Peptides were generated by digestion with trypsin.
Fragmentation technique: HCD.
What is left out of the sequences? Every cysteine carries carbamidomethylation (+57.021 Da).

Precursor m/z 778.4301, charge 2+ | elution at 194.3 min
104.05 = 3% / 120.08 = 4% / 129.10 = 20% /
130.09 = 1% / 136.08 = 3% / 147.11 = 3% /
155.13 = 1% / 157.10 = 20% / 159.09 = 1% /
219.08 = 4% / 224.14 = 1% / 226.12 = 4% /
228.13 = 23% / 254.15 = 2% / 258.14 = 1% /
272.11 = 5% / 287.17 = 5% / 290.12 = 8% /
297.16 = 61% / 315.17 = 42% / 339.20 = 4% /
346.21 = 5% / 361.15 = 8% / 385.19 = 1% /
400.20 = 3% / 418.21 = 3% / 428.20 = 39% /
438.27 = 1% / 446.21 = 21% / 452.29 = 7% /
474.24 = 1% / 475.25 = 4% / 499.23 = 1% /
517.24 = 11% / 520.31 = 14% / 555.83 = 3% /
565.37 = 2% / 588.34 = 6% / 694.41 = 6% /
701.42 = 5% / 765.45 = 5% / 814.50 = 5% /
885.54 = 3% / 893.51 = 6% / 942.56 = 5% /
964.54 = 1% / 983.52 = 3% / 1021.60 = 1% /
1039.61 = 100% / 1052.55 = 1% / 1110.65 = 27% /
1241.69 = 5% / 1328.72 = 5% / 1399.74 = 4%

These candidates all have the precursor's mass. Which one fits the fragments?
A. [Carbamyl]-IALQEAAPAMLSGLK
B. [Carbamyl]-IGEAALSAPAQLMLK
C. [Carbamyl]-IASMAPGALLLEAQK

The answer is C. Looking at matched b and y ions, we get 5 for A, 4 for B and 19 for C.

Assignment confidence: almost certain, 99%
Annotated peaks: [(104.05, "Imm-M"), (129.10, "a1"), (130.09, "y1-NH3"), (147.11, "y1"), (157.10, "b1"), (219.08, "SM internal"), (226.12, "APG internal"), (228.13, "b2"), (258.14, "y2-NH3"), (272.11, "ASM-H2O internal"), (287.17, "a3"), (290.12, "ASM internal"), (297.16, "b3-H2O"), (315.17, "b3"), (339.20, "PGAL internal"), (346.21, "y3"), (361.15, "ASMA internal"), (418.21, "a4"), (428.20, "b4-H2O"), (446.21, "b4"), (452.29, "PGALL internal"), (475.25, "y4"), (499.23, "b5-H2O"), (517.24, "b5"), (520.31, "y10^2"), (555.83, "y11^2"), (565.37, "PGALLL internal"), (588.34, "y5"), (701.42, "y6"), (814.50, "y7"), (885.54, "y8"), (942.56, "y9"), (1021.60, "y10-H2O"), (1039.61, "y10"), (1110.65, "y11"), (1241.69, "y12"), (1328.72, "y13")]